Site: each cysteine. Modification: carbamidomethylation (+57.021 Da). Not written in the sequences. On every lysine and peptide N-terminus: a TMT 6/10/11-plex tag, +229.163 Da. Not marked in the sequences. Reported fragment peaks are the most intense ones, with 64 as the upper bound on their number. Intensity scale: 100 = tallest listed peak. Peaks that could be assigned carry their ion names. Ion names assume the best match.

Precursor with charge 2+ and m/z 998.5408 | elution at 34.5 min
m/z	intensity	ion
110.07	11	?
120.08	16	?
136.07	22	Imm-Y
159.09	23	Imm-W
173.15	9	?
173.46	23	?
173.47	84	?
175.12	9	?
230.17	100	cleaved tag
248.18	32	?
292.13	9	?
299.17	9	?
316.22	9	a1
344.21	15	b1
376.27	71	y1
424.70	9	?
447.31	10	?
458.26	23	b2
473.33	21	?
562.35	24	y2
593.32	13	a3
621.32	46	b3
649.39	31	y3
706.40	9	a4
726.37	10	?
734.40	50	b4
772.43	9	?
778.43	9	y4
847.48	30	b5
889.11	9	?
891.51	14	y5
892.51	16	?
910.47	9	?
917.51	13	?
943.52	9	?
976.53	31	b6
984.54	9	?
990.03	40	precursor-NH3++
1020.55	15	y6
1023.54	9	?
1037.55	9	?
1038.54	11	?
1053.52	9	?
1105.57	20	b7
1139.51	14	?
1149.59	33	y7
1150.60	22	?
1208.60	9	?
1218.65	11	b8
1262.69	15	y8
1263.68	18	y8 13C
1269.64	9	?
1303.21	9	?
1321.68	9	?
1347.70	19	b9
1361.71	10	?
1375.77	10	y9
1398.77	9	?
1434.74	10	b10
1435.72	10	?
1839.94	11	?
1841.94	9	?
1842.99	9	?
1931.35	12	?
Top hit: NNYLIEELESWK
Conf.: very strong, 99%
Runners-up: -
Mods: only the fixed ones; Error: -2.4 ppm; From protein: UDENN domain-containing protein (CTHT_0004700, G0RXY2); Residues: 534-545; Observed mass: 1995.067 Da

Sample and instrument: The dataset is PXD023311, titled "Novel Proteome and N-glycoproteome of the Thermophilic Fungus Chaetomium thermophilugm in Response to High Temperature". Material from Thermochaetoides thermophila was analysed. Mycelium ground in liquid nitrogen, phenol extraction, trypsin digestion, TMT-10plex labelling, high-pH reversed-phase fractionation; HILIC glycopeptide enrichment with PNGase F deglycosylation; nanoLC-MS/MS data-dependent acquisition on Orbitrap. Sample conditions: strain: CGMCC 3.17990; material: mycelium; medium: CCM medium; time: 3 days growth; temperature: 30, 50 and 55 °C mixed in one TMT set; fraction: 17. Proteins were cut into peptides with trypsin. The peptide ions were fragmented by HCD; the mass spectrometer was Q Exactive Plus.